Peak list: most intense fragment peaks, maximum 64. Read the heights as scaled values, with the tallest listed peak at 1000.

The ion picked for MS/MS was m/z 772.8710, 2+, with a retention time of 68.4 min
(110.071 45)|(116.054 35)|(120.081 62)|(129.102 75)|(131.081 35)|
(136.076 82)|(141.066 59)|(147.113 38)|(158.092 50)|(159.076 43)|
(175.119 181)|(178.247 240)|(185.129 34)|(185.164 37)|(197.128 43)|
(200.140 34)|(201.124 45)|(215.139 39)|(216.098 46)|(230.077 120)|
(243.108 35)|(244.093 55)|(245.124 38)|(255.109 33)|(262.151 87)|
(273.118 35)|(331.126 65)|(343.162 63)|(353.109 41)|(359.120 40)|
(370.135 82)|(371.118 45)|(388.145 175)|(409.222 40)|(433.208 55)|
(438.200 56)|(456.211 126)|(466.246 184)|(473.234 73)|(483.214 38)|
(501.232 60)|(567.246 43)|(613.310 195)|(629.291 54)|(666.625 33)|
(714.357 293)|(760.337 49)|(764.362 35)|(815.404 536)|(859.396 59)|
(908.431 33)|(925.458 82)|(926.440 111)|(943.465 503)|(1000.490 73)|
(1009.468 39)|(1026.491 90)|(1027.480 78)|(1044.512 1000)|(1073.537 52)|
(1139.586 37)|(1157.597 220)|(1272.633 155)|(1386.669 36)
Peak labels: 120.081: imm(F); 131.081: a(2)+; 141.066: b(2)-H2O+; 158.092: y(1)-NH3+; 159.076: b(2)+; 175.119: y(1)+; 197.128: internal LT-H2O; 215.139: internal LT; 216.098: internal TN; 230.077: internal ND; 245.124: a(3)+; 255.109: b(3)-H2O+; 262.151: y(2)+; 273.118: b(3)+; 331.126: internal TND; 343.162: internal NDL; 370.135: b(4)-H2O+; 371.118: b(4)-NH3+; 388.145: b(4)+; 409.222: y(3)+; 466.246: y(4)+; 473.234: a(5)+; 483.214: b(5)-H2O+; 501.232: b(5)+; 613.310: y(5)+; 714.357: y(6)+; 764.362: prec-NH3++; 815.404: y(7)+; 925.458: y(8)-H2O+; 926.440: y(8)-NH3+; 943.465: y(8)+; 1026.491: y(9)-H2O+; 1027.480: y(9)-NH3+; 1044.512: y(9)+; 1139.586: y(10)-H2O+; 1157.597: y(10)+; 1272.633: y(11)+; 1386.669: y(12)+
Possible peptides:
- GTNDLTQTTFGFSR (99%)
Precursor error: +0.5 ppm
Explained intensity: 77%
Cleavages seen: 12 of 13
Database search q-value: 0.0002
Precursor neutral mass: 1543.727 Da
Termini: one end was not made by the enzyme
Order taken from the database: G1-T2

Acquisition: Sample: Moorella thermoacetica ATCC 39073. Sample conditions: strain: ATCC 39073. enzyme=trypsin. Measured on Orbitrap Fusion Lumos (HCD).